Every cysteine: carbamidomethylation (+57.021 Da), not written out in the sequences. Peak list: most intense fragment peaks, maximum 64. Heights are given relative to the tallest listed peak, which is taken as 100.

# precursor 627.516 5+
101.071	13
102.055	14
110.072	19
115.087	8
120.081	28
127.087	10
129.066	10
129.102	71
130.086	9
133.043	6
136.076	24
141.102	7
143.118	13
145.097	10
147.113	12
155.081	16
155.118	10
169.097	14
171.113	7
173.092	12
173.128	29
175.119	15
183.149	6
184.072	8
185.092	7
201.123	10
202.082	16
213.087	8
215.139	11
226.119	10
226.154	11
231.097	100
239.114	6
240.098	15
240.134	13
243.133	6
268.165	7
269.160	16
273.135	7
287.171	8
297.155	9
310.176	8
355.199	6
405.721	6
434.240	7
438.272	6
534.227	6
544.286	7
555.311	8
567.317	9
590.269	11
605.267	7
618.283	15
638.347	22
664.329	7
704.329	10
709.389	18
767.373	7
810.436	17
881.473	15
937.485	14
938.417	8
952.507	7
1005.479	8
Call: GGSLESDGCPKEPAKTQPAVATAATAAEKYK
Estimated confidence: fairly high
Chemical formula: C133H217N37O48S; Cleavages seen: 11 of 30; Observed mass: 3132.544 Da
Matched peaks: 147.113 [y1+], 310.176 [y2+], 438.272 [y3+], 567.317 [y4+], 638.347 [y5+], 709.389 [y6+], 355.199 [y6++], 810.436 [y7+], 405.721 [y7++], 881.473 [y8+], 952.507 [y9+], 202.082 [b3+], 1005.479 [b20++], 129.102 [y1-H2O+], 130.086 [y1-NH3+], 184.072 [b3-H2O+], 297.155 [b4-H2O+], 268.165 [int(PAV)], 101.071 [Q immonium], 102.055 [E immonium], 133.043 [C(cam) immonium], 136.076 [Y immonium]

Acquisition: Origin (species): Homo sapiens. The sample: material: peripheral blood mononuclear cells; treatment: inflammatory stimulation; extract: nuclear proteins; method: Q Exactive LC-MS/MS. Proteolytic enzyme: trypsin. Frag. method: HCD.